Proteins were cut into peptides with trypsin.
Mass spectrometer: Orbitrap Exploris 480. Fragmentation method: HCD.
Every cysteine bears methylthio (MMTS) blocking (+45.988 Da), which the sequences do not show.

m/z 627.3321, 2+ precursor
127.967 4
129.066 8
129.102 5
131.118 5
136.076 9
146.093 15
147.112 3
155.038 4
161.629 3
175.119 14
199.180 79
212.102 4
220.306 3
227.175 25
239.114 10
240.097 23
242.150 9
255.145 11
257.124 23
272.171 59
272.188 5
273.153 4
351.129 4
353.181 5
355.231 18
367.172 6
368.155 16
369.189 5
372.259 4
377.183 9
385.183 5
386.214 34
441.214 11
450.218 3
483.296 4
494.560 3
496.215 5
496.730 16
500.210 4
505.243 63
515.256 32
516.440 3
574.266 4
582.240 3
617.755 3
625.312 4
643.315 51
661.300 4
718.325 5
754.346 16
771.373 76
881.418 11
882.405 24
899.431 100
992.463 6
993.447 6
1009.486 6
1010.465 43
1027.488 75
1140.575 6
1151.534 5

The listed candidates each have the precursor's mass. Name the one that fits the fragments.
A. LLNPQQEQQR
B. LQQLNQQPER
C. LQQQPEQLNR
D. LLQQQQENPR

Option: D; peptide: LLQQQQENPR. The number of matched b and y ions is 4 for A, 5 for B, 3 for C and 13 for D.

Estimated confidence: high
Identified fragments: 899.431 (y7+), 199.180 (a2+), 771.373 (y6+), 1027.488 (y8+), 505.243 (y8-H2O++), 272.171 (y2+), 643.315 (y5+), 1010.465 (y8-NH3+), 386.214 (y3+), 515.256 (y4+), 227.175 (b2+), 882.405 (y7-NH3+), 257.124 (int(QQ)), 355.231 (b3+), 754.346 (y6-NH3+), 175.119 (y1+), 255.145 (y2-NH3+), 881.418 (y7-H2O+), 441.214 (y7-H2O++), 242.150 (int(LQ)), 377.183 (y6-H2O++), 1140.575 (y9+), 1009.486 (y8-H2O+), 385.183 (int(QQQ)), 369.189 (y3-NH3+), 483.296 (b4+), 212.102 (int(NP)), 500.210 (int(QQEN)), 450.218 (y7++)